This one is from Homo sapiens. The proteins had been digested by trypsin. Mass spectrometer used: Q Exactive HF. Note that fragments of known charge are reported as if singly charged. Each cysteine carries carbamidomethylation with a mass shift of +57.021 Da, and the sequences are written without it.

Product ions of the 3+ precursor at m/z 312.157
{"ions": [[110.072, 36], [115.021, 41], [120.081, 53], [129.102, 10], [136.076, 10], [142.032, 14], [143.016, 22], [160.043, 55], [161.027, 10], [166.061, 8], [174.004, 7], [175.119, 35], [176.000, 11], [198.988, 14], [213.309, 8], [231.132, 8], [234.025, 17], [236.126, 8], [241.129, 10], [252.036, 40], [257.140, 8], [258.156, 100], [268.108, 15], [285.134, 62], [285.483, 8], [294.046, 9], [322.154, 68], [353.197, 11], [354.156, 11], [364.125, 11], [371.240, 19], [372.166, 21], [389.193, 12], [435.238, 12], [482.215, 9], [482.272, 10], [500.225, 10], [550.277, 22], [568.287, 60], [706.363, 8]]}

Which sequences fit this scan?
FHSQLM[Oxidation]R
Confidence: almost certain, 99%

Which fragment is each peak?
175.12 (y1+) | 322.15 (y2+) | 435.24 (y3+) | 285.13 (b2+) | 372.17 (b3+) | 500.23 (b4+) | 258.16 (y2-CH4SO+) | 371.24 (y3-CH4SO+) | 354.16 (b3-H2O+) | 482.22 (b4-H2O+) | 257.14 (a2+) | 110.07 (imm(H)) | 120.08 (imm(F))

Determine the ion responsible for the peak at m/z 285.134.
Peak m/z 285.134 -> b2+: the first 2 residues (FH), charge 1+.